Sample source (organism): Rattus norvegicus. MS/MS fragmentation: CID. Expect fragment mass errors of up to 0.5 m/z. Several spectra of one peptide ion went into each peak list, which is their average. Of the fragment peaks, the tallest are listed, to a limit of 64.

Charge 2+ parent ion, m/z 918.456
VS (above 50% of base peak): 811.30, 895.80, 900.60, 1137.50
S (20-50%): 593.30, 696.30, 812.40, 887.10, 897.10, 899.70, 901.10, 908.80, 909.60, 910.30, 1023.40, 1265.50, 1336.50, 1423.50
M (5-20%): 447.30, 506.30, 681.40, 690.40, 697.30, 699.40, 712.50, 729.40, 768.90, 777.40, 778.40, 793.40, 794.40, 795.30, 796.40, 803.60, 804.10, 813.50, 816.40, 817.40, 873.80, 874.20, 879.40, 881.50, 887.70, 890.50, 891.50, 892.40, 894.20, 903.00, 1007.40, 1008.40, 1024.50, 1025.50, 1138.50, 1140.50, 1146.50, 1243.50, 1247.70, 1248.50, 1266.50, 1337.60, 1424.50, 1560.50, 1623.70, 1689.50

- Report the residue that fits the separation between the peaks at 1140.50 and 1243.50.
  Delta = 103.00; match: cysteine (C) (residue mass 103.01).

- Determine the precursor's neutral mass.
  Taking the proton mass 1.00728 off the m/z and then multiplying by 2 gives 1834.897 Da.

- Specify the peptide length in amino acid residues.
  Number of residues: 17.

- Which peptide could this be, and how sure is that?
  LVSLSAQNLVDCSTEEK (confidence 99%)

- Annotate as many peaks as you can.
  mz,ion
506.30,y4
593.30,y5
681.40,b7-18
696.30,y6
697.30,y6+i
699.40,b7
712.50,y13^2
768.90,y14^2
795.30,b8-18
811.30,y7
812.40,y7+i
910.30,y8
1023.40,y9
1024.50,y9+i
1025.50,b10
1137.50,y10
1138.50,y10+i
1140.50,b11
1243.50,b12
1248.50,y11-17
1265.50,y11
1266.50,y11+i
1336.50,y12
1337.60,y12+i
1423.50,y13
1424.50,y13+i
1623.70,y15

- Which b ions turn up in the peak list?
  b7, b10, b11 and b12.

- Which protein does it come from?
  Cathepsin S (Ctss, Q02765), residues 157 to 173.

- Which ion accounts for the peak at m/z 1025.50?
  m/z 1025.50 represents b10, namely the first 10 residues (LVSLSAQNLV), charge 1+.